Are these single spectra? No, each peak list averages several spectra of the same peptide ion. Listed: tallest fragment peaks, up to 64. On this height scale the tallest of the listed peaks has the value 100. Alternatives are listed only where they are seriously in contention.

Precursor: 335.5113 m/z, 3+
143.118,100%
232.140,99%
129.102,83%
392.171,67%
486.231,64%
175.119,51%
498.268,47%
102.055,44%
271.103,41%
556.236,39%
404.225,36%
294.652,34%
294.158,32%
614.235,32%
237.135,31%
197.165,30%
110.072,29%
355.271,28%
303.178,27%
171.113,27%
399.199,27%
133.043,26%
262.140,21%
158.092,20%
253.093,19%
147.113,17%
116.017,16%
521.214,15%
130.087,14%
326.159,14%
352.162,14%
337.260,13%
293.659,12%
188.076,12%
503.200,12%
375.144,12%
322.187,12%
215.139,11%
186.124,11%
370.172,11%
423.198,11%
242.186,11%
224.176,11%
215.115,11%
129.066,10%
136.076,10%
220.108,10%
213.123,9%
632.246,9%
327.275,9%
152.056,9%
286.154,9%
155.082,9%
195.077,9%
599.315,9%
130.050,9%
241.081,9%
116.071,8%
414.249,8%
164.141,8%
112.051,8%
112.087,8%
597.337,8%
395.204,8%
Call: KIIEEC[Carbamidomethyl]GR - 0.99
Modifications: carbamidomethylation on C6
Formula: C41H73N13O14S
Calculated mass: 1003.5121 Da
Matched intensity: 31%
Peak assignments: E immonium = 102.055, R-17 immonium = 112.087, C(cam) immonium = 133.043, y1-17 = 158.092, y1 = 175.119, y3-17^2+ = 188.076, y2-17 = 215.115, b2-18 = 224.176, y2 = 232.140, b2 = 242.186, a3 = 327.275, b3-18 = 337.260, b3 = 355.271, y3-17 = 375.144, y3 = 392.171, y4-18 = 503.200, y4 = 521.214, y5-18 = 632.246

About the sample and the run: The biological material was derived from Escherichia coli. Peptides were fragmented with HCD.